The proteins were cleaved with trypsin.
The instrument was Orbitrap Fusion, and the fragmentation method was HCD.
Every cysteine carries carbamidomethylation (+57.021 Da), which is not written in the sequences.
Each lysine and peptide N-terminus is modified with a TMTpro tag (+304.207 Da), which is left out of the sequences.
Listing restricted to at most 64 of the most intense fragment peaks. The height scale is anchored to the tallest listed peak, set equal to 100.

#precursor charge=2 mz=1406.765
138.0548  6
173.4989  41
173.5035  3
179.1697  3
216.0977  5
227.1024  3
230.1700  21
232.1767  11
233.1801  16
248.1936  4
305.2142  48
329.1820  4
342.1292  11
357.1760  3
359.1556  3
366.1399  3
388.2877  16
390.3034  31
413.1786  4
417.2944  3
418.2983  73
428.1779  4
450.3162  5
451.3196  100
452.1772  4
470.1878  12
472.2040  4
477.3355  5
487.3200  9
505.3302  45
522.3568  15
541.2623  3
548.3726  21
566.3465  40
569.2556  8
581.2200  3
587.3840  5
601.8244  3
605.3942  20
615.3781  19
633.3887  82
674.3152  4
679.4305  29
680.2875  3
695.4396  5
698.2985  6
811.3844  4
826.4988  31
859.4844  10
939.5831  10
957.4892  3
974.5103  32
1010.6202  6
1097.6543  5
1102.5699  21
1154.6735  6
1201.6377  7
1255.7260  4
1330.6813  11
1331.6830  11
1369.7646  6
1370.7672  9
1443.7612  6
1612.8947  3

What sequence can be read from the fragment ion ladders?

The neutral mass calculated from the precursor m/z 1406.765 and charge 2+ is 2811.515 Da.

For the y series, read from the C-terminus and start from water plus a proton (19.018):
y1 451.3196: +432.3018 = K(+304.21)
y2 566.3465: +115.0269 = D
y3 679.4305: +113.0840 = L/I
y4 826.4988: +147.0683 = F
y5 939.5831: +113.0843 = L/I
y6 1010.6202: +71.0371 = A
y7 1097.6543: +87.0341 = S
y8 1154.6735: +57.0192 = G
y9 1255.7260: +101.0525 = T
y10 1369.7646: +114.0386 = N
The whole peptide (MH+) lies 1442.76 above the last y ion, matching a stretch of undetermined residues

b ions read from the N-terminal end; the starting point is a proton (1.007):
b1 418.2983: +417.2910 = L/I with the terminal +304.21
b2 505.3302: +87.0319 = S
b3 633.3887: +128.0585 = Q
b5 859.4844: +226.0957 = a gap that fits E + P (order open)
b6 974.5103: +115.0259 = D
b7 1102.5699: +128.0596 = Q
b8 1201.6377: +99.0678 = V
b9 1330.6813: +129.0436 = E
b10 1443.7612: +113.0799 = L/I

The steps fix LSQ(226.0957 Da)DQVELNTGSALFLDK, where a mass stands for residues that they leave open. Mass does not tell L from I, so L stands for either.

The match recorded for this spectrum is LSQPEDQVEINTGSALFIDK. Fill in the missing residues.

226.0957: PE, 226.095 by calculation
The peptide's calculated mass is 2811.515 Da.

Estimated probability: 99%
Matched peaks:
451.3196: y1
633.3887: b3
418.2983: b1
305.2142: whole tag
505.3302: b2
566.3465: y2
974.5103: b6
390.3034: a1
826.4988: y4
679.4305: y3
1102.5699: b7
605.3942: a3
615.3781: b3-H2O
470.1878: QPED internal
1331.6830: b9 M+1
1330.6813: b9
342.1292: PED internal
939.5831: y5
859.4844: b5
487.3200: b2-H2O
1370.7672: y10 M+1
569.2556: PEDQV internal
1201.6377: b8
1154.6735: y8
1443.7612: b10
1010.6202: y6
698.2985: PEDQVE internal
1369.7646: y10
1097.6543: y7
477.3355: a2
216.0977: SQ internal
329.1820: INT internal
1255.7260: y9
472.2040: EDQV internal
227.1024: PE internal
957.4892: b6-NH3
357.1760: QVE internal